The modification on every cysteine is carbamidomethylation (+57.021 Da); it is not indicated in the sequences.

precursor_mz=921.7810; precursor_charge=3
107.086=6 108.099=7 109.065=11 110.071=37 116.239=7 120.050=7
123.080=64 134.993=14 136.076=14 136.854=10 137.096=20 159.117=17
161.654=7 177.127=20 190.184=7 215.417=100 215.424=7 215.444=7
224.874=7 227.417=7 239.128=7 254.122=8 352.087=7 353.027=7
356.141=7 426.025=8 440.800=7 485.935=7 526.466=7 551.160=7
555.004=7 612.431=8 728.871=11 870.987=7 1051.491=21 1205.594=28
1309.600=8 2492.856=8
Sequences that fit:
1) VEPGRFYEINHLDAAPEDSYVVDK	0.60
Observed mass: 2762.321 Da
Matched peaks:
- 1051.491: y9+
- 1205.594: b10+
- 110.071: H immonium
- 136.076: Y immonium

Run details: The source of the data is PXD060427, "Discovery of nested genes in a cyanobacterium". This one is from Synechocystis sp. PCC 6803. High-density culture, rhamnose induction 24 h, bead lysis, DDM solubilisation, anti-FLAG M2 co-IP, FLAG peptide elution; Lys-C/trypsin digestion, StageTip cleanup; EASY-nLC 1200 C18 36 min gradient, Q Exactive HF DDA top7 HCD. The sample: strain: PCC 6803 wild type; material: cells; genotype: wild type carrying rhamnose-inducible FLAG-tagged protein plasmid; medium: CD medium, high-density cultivation; time: 24 h after rhamnose induction; extract: anti-FLAG co-immunoprecipitation eluate. Enzyme: trypsin. The data come from Q Exactive HF. Fragment m/z values are singly charged equivalents where a charge could be assigned, and as recorded otherwise.